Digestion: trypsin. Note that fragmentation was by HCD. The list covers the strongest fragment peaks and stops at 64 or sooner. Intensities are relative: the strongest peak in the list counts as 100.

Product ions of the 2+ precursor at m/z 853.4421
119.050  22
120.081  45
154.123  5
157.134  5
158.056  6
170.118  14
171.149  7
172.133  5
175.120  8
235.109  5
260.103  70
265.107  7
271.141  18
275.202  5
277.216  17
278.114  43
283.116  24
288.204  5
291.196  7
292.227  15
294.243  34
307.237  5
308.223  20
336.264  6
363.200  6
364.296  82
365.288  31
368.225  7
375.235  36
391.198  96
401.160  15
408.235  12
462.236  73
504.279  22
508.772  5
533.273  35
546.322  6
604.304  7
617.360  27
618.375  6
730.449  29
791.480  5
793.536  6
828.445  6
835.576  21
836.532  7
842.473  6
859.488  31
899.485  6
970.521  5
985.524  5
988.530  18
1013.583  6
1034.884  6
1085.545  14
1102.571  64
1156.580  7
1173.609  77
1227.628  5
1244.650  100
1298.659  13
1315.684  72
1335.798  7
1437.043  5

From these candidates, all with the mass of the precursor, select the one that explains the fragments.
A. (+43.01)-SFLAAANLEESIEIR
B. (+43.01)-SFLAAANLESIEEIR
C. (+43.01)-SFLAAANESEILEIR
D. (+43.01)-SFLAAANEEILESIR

Answer: D ((+43.01)-SFLAAANEEILESIR). Tally of matched b and y ions: 13 for A, 12 for B, 13 for C and 17 for D.

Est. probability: 0.99
Peak annotations:
F immonium: 120.081
y1: 175.120
b2-H2O: 260.103
b2: 278.114
y2: 288.204
a3: 363.200
y3: 375.235
b3: 391.198
b4: 462.236
y4: 504.279
b5: 533.273
b6: 604.304
y5: 617.360
y6: 730.449
y7: 859.488
y8-H2O: 970.521
y8: 988.530
y9-NH3: 1085.545
y9: 1102.571
y10-NH3: 1156.580
y10: 1173.609
y11-NH3: 1227.628
y11: 1244.650
y12-NH3: 1298.659
y12: 1315.684